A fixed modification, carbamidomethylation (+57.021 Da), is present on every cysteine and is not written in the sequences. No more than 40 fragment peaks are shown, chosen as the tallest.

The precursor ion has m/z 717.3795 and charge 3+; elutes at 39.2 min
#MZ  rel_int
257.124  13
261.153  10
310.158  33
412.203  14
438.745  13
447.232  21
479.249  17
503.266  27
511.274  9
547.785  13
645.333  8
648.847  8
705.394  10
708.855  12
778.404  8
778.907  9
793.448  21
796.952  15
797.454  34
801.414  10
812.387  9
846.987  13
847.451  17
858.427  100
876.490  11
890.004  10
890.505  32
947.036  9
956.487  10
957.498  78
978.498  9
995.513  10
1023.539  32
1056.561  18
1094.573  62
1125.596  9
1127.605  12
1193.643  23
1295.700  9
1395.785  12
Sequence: VPPLGESITEAVVGK[Biotin]WNK
Estimated confidence: 40%
Close rivals: none of these (60%)
Peak assignments: y2 261.15; y3 447.23; y4 801.41; y5 858.43; y6 957.50; y6^2 479.25; y7 1056.56; y8 1127.61; b8 793.45; b10 1023.54; b11 1094.57; b12 1193.64; b9-H2O 876.49; int GK[Biotin] 412.20

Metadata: Species: Myxococcus xanthus. Recorded for this sample: material: cells; treatment: biotin 100 µM and cephalexin 35 µg/ml; time: 4 h; medium: 1% CTT liquid medium; extract: streptavidin enrichment of biotinylated proteins, on-bead tryptic digest. The enzyme used for digestion was trypsin. The mass spectrometer used was Orbitrap Exploris 480, with HCD as the fragmentation method.